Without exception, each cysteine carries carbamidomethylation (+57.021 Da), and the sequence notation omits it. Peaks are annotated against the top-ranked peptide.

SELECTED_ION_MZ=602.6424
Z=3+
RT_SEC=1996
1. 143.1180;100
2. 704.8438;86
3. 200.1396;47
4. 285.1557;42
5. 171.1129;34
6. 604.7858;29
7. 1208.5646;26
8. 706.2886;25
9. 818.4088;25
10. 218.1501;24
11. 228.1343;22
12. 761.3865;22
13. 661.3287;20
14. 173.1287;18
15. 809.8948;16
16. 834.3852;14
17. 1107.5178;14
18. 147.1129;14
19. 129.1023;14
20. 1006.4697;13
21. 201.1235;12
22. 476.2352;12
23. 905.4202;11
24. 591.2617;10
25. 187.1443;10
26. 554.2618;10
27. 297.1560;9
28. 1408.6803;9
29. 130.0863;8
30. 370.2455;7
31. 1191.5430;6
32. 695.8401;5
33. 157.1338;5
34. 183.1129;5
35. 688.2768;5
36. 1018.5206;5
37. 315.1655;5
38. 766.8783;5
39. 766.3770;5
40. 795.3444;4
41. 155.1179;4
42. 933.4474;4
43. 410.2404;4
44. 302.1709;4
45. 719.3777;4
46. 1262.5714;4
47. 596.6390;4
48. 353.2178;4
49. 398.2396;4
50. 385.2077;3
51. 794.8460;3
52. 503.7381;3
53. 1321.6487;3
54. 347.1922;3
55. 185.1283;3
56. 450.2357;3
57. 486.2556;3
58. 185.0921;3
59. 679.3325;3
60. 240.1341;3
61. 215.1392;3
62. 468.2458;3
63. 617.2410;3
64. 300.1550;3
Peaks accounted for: 129.1023 [y1-H2O], 130.0863 [y1-NH3], 143.1180 [a2], 147.1129 [y1], 171.1129 [b2], 187.1443 [internal-IT-CO], 200.1396 [y2-H2O], 201.1235 [y2-NH3], 215.1392 [internal-IT], 218.1501 [y2], 228.1343 [internal-LN], 285.1557 [b3], 297.1560 [internal-NIS-H2O], 302.1709 [internal-SIT], 315.1655 [internal-NIS], 347.1922 [y3], 370.2455 [a4], 398.2396 [b4], 468.2458 [b5-NH3], 476.2352 [y4], 503.7381 [y9++], 554.2618 [y10++], 591.2617 [y5], 596.6390 [p-H2O+++], 604.7858 [y11++], 661.3287 [y12++], 688.2768 [y6-H2O], 695.8401 [y13-H2O++], 704.8438 [y13++], 706.2886 [y6], 761.3865 [y14++], 809.8948 [y15-NH3++], 818.4088 [y15++], 834.3852 [y7], 905.4202 [y8], 1006.4697 [y9], 1107.5178 [y10], 1191.5430 [y11-NH3], 1208.5646 [y11], 1321.6487 [y12], 1408.6803 [y13]
Proposed peptides:
1. GLNISITTTAKN(+0.98)DEEAK (prob. 0.99)
PTMs: deamidation on N12; Calculated mass: 1804.9054 Da; Bond coverage: 15 of 16; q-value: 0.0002; Protein match: Large ribosomal subunit protein uL5 (rplE, Q0K631); Species: Cupriavidus necator

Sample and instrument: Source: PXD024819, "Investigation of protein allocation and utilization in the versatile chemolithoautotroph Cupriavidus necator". Origin (species): Cupriavidus necator H16. Sample details: strain: H16 (DSM 428); genome: GCA_000009285.2; material: whole cells; setting: chemostat steady state; medium: minimal medium, ammonium limitation (fructose carbon source); dilution rate: 0.20 per hour. Digestion protease: trypsin. The measurements used Q Exactive HF as the mass spectrometer and HCD for fragmentation.